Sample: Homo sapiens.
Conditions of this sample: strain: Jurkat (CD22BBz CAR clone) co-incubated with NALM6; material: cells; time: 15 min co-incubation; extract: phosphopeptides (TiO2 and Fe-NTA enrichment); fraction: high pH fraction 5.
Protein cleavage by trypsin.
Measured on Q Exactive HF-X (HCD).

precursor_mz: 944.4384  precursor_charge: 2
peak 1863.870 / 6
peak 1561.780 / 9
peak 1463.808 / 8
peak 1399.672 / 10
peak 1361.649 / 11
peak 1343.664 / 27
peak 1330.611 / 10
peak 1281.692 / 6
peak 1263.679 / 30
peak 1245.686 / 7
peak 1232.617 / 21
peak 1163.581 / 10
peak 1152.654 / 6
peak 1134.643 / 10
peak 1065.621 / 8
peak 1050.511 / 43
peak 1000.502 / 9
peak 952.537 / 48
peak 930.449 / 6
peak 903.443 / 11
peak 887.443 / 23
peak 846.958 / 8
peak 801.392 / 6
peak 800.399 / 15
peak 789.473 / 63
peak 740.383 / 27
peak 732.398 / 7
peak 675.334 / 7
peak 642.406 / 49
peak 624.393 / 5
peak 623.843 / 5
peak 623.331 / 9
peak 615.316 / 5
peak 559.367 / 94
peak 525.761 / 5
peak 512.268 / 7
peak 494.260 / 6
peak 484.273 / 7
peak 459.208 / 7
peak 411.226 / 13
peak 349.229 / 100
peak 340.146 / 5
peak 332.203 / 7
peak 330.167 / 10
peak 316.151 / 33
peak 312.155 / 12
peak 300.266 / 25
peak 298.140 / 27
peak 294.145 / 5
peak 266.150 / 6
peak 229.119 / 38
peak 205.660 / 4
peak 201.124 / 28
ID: VESLES(ph)LYFT(ph)PIPAR(+6)
Estimated probability: 95%
PTMs: phosphorylation on S6, phosphorylation on T10 and a heavy SILAC label on R15
Precursor error: +3.1 ppm
Share of listed intensity explained: 71%
Backbone bonds with an ion: 8 of 14
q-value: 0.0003
Protein match: Nuclear mitotic apparatus protein 1 (NUMA1, Q14980)
Residues the ladder does not order: V1-E2, L4-E5, S6-L7, P11-I12, P13-R15
Interpreted peaks: 349.229 (y3), 559.367 (y5), 740.383 (y6), 887.443 (y7), 1050.511 (y8), 525.761 (y8^2), 1330.611 (y10), 229.119 (b2), 316.151 (b3), 332.203 (y3-NH3), 642.406 (y6-H3PO4), 789.473 (y7-H3PO4), 952.537 (y8-H3PO4), 1065.621 (y9-H3PO4), 1232.617 (y10-H3PO4), 1561.780 (y13-H3PO4), 298.140 (b3-H2O), 411.226 (b4-H2O), 903.443 (b8-H3PO4), 201.124 (a2), 312.155 (int(ESL-H2O)), 330.167 (int(ESL)), 459.208 (int(ESLE))